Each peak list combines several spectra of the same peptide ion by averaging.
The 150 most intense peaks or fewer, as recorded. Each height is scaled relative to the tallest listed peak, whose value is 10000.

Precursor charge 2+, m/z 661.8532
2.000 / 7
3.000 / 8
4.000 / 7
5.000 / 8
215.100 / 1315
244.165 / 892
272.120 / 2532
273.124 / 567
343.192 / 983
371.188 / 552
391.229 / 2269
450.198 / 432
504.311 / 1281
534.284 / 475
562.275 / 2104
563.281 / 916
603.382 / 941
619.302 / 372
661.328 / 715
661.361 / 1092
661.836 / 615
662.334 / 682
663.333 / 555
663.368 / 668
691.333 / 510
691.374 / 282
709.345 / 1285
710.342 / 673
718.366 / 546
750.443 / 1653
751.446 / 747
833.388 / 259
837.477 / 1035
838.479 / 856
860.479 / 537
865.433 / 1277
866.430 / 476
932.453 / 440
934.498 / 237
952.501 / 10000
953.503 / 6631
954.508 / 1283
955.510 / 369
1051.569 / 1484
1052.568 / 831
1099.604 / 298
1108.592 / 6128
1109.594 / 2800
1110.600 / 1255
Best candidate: DVGVN(deam)SFVLFPK
Reliability: 99%
Formula: C63H95N13O18; Theoretical neutral mass: 1321.6918 Da; Explained intensity: 78%; Backbone bonds with an ion: 9 of 11; Stretches of unproven order: D1-V2, P11-K12
Assigned peaks: 215.100: b(2) | 244.165: y(2) | 272.120: b(3) | 273.124: b(3) M+1 | 343.192: a(4) | 371.188: b(4) | 391.229: y(3) | 504.311: y(4) | 603.382: y(5) | 661.836: prec^2+ | 662.334: prec^2+ M+1 | 750.443: y(6) | 751.446: y(6) M+1 | 837.477: y(7) | 838.479: y(7) M+1 | 932.453: b(9) | 934.498: y(8)-H2O | 952.501: y(8) | 953.503: y(8) M+1 | 954.508: y(8) M+2 | 955.510: y(8) M+3 | 1051.569: y(9) | 1052.568: y(9) M+1 | 1108.592: y(10) | 1109.594: y(10) M+1 | 1110.600: y(10) M+2

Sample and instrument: The sample was taken from Zea mays. Fragmented using CID.